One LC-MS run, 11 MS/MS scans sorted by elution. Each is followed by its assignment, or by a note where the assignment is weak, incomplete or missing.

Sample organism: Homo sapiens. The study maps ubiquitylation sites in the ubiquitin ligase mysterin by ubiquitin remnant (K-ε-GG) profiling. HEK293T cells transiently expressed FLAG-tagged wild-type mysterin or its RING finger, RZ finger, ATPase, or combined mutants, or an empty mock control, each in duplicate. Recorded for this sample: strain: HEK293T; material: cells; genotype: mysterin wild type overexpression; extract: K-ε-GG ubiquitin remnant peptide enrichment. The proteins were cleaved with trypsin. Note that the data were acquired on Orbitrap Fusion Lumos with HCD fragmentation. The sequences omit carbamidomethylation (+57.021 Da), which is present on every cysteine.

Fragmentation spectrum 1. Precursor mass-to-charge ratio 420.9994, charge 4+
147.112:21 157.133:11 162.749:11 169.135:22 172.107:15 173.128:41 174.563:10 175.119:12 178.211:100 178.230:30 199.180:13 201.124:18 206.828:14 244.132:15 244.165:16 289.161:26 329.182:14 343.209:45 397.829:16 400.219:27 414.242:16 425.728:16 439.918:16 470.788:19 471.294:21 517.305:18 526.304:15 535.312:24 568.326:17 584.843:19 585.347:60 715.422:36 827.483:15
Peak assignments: y3(2+) (172.107), a2 (173.128), y1 (175.119), b2 (201.124), b3 (329.182), y3 (343.209), b4 (400.219), y6(2+) (414.242), y7(2+) (470.788), y7(2+) iso1 (471.294), y8-18(2+) (526.304), y8(2+) (535.312), y5-17 (568.326), y9(2+) (584.843), y5 (585.347), y6 (827.483)
Top hit: TVQAIVELK[GG]NKPAR
Assignment confidence: fairly high, 90%
Also possible: TVQAIVELKNK[GG]PAR, very low, 5%
The peaks do not settle the modification site.
Mods: a diglycine remnant of ubiquitin on K9; Elemental formula: C73H129N23O22; Calculated mass: 1679.9683 Da; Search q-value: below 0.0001; From protein: E3 ubiquitin-protein ligase UBR4 (UBR4, Q5T4S7)

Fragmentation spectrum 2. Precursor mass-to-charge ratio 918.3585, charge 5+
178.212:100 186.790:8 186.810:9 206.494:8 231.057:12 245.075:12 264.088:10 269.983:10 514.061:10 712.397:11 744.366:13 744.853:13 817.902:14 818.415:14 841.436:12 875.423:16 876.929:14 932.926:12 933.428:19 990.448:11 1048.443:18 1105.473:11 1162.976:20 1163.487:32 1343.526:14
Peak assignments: b6 (712.397), y13(2+) (744.366), y14(2+) (817.902), b7 (841.436), y15(2+) (875.423), y16(2+) (932.926), y16(2+) iso1 (933.428), y17(2+) (990.448), y19(2+) (1105.473), y20(2+) (1162.976), y20(2+) iso1 (1163.487)
Top hit: VK[GG]LAADEDDDDDDEEDDDEDDDDDDFDDEEAEEKAPVKK
Assignment confidence: low, 60%

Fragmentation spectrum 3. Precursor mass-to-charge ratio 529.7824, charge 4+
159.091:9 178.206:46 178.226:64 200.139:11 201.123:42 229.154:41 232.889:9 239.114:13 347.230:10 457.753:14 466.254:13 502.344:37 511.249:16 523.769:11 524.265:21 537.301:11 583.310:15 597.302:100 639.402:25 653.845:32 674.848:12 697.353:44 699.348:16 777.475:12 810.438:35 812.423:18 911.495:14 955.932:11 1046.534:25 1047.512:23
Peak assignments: a2 (201.123), y6(2+) (466.254), y7(2+) (523.769), b5 (583.310), y8(2+) (597.302), y4 (639.402), y9(2+) (653.845), b6 (697.353), b7 (810.438), y7 (1046.534)
Top hit: DLKPENLLFDEYHK[GG]LK
Assignment confidence: fairly high, 95%
Mods: a diglycine remnant of ubiquitin on K14; Elemental formula: C97H150N24O29; Calculated mass: 2115.1001 Da; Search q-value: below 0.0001; From protein: Maternal embryonic leucine zipper kinase (MELK, Q14680)

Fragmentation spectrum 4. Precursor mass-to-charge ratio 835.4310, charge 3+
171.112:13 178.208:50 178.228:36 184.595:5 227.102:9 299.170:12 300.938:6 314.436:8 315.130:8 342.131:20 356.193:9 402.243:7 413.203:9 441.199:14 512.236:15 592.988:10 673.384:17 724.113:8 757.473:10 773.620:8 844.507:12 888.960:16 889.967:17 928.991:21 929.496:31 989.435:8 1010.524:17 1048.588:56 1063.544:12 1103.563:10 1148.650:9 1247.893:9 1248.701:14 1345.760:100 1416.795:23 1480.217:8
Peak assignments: b2 (171.112), int(PE) (227.102), b3 (299.170), int(QGE) (315.130), int(PED) (342.131), b4 (356.193), y3 (402.243), int(PEDV) (441.199), int(PEDVA) (512.236), y11(2+) (673.384), y5 (757.473), y6 (844.507), y16(2+) (928.991), y16(2+) iso1 (929.496), b9 (989.435), y17(2+) (1010.524), y8 (1048.588), y19(2+) (1103.563), y10 (1248.701), y11 (1345.760), y12 (1416.795)
Top hit: GIQGEYPEDVAPTVGFSK[GG]INLR
Assignment confidence: high, 99%
Mods: a diglycine remnant of ubiquitin on K18; Elemental formula: C111H174N30O36; Calculated mass: 2503.2707 Da; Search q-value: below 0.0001; From protein: ADP-ribosylation factor-like protein 13B (ARL13B, Q3SXY8)

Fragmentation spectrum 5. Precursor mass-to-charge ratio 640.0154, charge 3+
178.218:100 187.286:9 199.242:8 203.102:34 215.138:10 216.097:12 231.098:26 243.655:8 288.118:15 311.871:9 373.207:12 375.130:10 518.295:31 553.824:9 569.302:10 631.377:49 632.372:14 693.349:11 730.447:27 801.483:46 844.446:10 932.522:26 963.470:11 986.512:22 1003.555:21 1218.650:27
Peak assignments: a2 (203.102), int(SQ) (216.097), b2 (231.098), b3 (288.118), y3 (518.295), b6-18 (569.302), y4 (631.377), y5 (730.447), y6 (801.483), y7 (932.522), b10 (986.512), y8 (1003.555), y10 (1218.650)
Top hit: TEGLSVLSQAMAVIK[GG]EK
Assignment confidence: high, 99%
Mods: a diglycine remnant of ubiquitin on K15; Elemental formula: C82H144N22O28S; Calculated mass: 1917.0241 Da; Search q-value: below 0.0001; From protein: Eukaryotic translation initiation factor 2 subunit 1 (EIF2S1, P05198)

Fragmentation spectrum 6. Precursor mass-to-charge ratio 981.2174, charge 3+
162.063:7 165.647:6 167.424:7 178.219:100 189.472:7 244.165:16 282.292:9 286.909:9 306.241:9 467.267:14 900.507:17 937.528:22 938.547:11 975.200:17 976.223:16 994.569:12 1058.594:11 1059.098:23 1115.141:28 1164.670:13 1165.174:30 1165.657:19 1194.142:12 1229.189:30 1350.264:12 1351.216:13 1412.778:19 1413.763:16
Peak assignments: y2 (244.165), b3-18 (467.267), y23(3+) (900.507), y17(2+) (937.528), y19(2+) (1058.594), y19(2+) iso1 (1059.098), y20(2+) (1115.141), y21(2+) (1164.670), y21(2+) iso1 (1165.174), b9 (1165.657), y22(2+) (1229.189), y23(2+) (1350.264), y13 (1412.778)
Top hit: EIK[GG]EVIELPVKHPELFEALGIAQPK
Assignment confidence: fairly high, 90%
Mods: a diglycine remnant of ubiquitin on K3; Elemental formula: C136H221N33O39; Calculated mass: 2940.6324 Da; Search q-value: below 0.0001; From protein: 26S proteasome regulatory subunit 8 (PSMC5, P62195)

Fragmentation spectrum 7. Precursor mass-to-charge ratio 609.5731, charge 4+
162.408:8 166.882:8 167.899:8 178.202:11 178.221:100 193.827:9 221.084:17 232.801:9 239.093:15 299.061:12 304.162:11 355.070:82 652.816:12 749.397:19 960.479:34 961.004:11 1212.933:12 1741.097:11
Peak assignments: y2 (304.162), y10(2+) (652.816), b8 (749.397), y7 (960.479)
Top hit: VAHALAEGLGVIACIGEK[GG]LDER
Assignment confidence: low, 60%

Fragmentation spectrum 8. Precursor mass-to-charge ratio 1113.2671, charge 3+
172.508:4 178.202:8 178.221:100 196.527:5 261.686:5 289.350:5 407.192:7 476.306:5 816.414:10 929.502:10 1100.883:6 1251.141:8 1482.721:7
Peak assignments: b3 (407.192), y8 (816.414), y9 (929.502)
Top hit: DKYPNLQVIGGNVVTAAQAK[GG]NLIDAGVDALR
Assignment confidence: low, 45%
Also possible: DK[GG]YPNLQVIGGNVVTAAQAKNLIDAGVDALR, very low, 10%
The peaks do not settle the modification site.

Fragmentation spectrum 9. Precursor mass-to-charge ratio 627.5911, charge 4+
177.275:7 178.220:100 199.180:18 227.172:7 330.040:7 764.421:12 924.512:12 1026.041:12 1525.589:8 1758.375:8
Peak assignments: a2 (199.180), b2 (227.172), y6 (764.421), y17(2+) (1026.041)
Top hit: IITEGFEAAKEK[GG]ALQFLEEVK
Assignment confidence: very low, 30%
Also possible: IITEGFEAAK[GG]EKALQFLEEVK, very low, 30%
The peaks do not settle the modification site.

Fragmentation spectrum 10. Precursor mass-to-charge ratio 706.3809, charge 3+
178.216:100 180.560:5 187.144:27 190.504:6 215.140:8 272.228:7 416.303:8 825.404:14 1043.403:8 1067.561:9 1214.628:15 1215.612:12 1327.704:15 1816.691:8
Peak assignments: a2 (187.144), b2 (215.140), y7 (825.404), y8 (1067.561), y9 (1214.628), y10 (1327.704)
Top hit: TLSDIFLLFK[GG]SSDFITR
Assignment confidence: fairly high, 90%
Mods: a diglycine remnant of ubiquitin on K10; Elemental formula: C98H153N23O29; Calculated mass: 2116.1205 Da; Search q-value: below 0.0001; From protein: Translation initiation factor eIF2 assembly protein (CDC123, O75794)

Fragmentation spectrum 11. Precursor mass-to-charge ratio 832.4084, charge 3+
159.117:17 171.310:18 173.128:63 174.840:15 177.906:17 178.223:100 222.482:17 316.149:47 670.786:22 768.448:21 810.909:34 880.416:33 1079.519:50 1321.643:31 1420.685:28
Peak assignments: a2 (173.128), b3 (316.149), y13(2+) (810.909), y7 (880.416), y9 (1079.519), y10 (1321.643)
Top hit: SLDMDSIIAEVK[GG]AQYEDIANR
Assignment confidence: fairly high, 90%
Mods: a diglycine remnant of ubiquitin on K12; Elemental formula: C105H171N29O39S; Calculated mass: 2494.2010 Da; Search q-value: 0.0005; From protein: Keratin, type II cytoskeletal 8 (KRT8, P05787)